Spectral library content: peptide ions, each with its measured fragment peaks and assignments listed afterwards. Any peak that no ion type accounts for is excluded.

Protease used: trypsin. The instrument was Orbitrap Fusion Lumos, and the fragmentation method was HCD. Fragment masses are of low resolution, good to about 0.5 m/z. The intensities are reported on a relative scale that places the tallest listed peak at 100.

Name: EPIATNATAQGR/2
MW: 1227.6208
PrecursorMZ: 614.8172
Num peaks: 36
175.07 6 y1+
199.09 11 a2+
209.16 16 b2-H2O+
227.14 7 b2+
232.16 10 y2+
322.15 12 b3-H2O+
340.30 4 b3+
343.15 6 y3-NH3+
360.25 10 y3+
393.23 19 b4-H2O+
411.32 6 b4+
431.28 23 y4+
436.45 16 y9-H2O++
494.27 14 b5-H2O+
532.31 42 y5+
533.36 9 y5+ 13C
550.40 11 y11++
603.38 45 y6+
604.37 10 y6+ 13C
679.45 10 b7-H2O+
700.42 9 y7-NH3+
717.42 82 y7+
718.40 22 y7+ 13C
800.47 5 y8-H2O+
801.43 15 y8-NH3+
802.50 7 y8-NH3+ 13C
818.49 99 y8+
819.49 36 y8+ 13C
871.44 7 y9-H2O+
872.47 14 y9-NH3+
873.39 5 y9-NH3+ 13C
889.48 100 y9+
890.46 38 y9+ 13C
985.52 4 y10-NH3+
1002.57 27 y10+
1003.52 17 y10+ 13C
Conf.: almost certain, 99%

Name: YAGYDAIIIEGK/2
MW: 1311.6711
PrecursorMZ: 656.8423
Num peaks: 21
427.47 15 a4+
446.52 45 y4+
447.53 7 y4+ 13C
541.48 3 y5-H2O+
552.43 3 b5-H2O+
559.56 45 y5+
560.55 11 y5+ 13C
570.39 4 b5+
672.63 22 y6+
673.63 7 y6+ 13C
743.67 29 y7+
744.62 10 y7+ 13C
754.52 4 b7+
858.63 55 y8+
859.61 21 y8+ 13C
1021.70 16 y9+
1022.71 8 y9+ 13C
1078.71 100 y10+
1079.60 56 y10+ 13C
1149.70 37 y11+
1150.66 20 y11+ 13C
Conf.: almost certain, 99%

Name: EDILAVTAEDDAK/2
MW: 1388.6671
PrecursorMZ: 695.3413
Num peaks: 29
201.12 7 y2-NH3+
217.15 48 a2+
218.19 20 y2+
227.10 9 b2-H2O+
245.14 64 b2+
333.18 18 y3+
340.18 7 b3-H2O+
358.18 25 b3+
448.21 9 y4+
453.23 11 b4-H2O+
471.29 6 b4+
542.41 11 b5+
564.45 14 y11-H2O++
573.49 10 y11++
577.32 7 y5+
648.34 14 y6+
732.39 33 y7-NH3+
733.38 12 y7-NH3+ 13C
749.41 50 y7+
750.35 9 y7+ 13C
848.43 35 y8+
849.46 16 y8+ 13C
919.48 48 y9+
920.40 16 y9+ 13C
1032.58 100 y10+
1033.53 17 y10+ 13C
1128.64 6 y11-NH3+
1145.60 68 y11+
1146.63 33 y11+ 13C
Conf.: almost certain, 99%

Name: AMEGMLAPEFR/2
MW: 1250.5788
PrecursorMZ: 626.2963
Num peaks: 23
175.07 51 y1+ or a2+
203.12 27 b2+
322.22 25 y2+
332.12 7 b3+
389.21 12 b4+
390.22 3 b4+ 13C
520.23 4 b5+
531.26 12 y4-NH3+
548.33 97 y4+
549.35 24 y4+ 13C
602.43 6 y5-NH3+
605.27 4 a6+
619.36 96 y5+
620.32 29 y5+ 13C
732.45 100 y6+
733.44 36 y6+ 13C
863.50 28 y7+
864.46 12 y7+ 13C
920.52 96 y8+
921.49 48 y8+ 13C
1031.55 10 y9-H2O+
1049.57 82 y9+
1050.55 43 y9+ 13C
Conf.: almost certain, 99%

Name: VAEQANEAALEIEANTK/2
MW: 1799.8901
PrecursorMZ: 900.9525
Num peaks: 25
171.06 31 b2+
300.19 28 b3+
362.23 23 y3+
428.20 27 b4+
433.26 38 y4+
499.27 26 b5+
562.31 51 y5+
675.44 59 y6+
742.51 49 b7+
743.36 21 b7+ 13C
804.42 49 y7+
805.55 18 y7+ 13C
917.61 59 y8+
918.59 34 y8+ 13C
971.52 19 y9-NH3+
988.66 69 y9+
989.74 23 y9+ 13C
1059.60 100 y10+
1060.64 68 y10+ 13C
1188.80 30 y11+
1189.71 24 y11+ 13C
1285.70 31 y12-NH3+
1302.77 58 y12+
1303.75 51 y12+ 13C
1373.81 38 y13+
Conf.: almost certain, 99%

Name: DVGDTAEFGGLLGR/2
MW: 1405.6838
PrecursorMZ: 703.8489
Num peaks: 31
187.09 100 a2+
215.05 43 b2+
232.09 12 y2+
272.21 12 b3+
345.24 17 y3+
370.19 7 b4-NH3+
387.26 7 b4+
458.25 12 y4+
460.36 8 y9++ or a5+
470.24 6 b5-H2O+
488.26 15 b5+
515.34 17 y5+
555.33 6 y6-NH3+
559.33 21 b6+
560.18 6 b6+ 13C
572.34 77 y6+
670.33 9 b7-H2O+
719.50 95 y7+
720.42 28 y7+ 13C
830.58 7 y8-H2O+
848.48 71 y8+
849.47 32 y8+ 13C
919.54 61 y9+
920.54 22 y9+ 13C
1020.65 51 y10+
1021.56 25 y10+ 13C
1135.68 18 y11+
1136.86 7 y11+ 13C
1174.65 15 y12-H2O+
1192.64 79 y12+
1193.55 45 y12+ 13C
Conf.: almost certain, 99%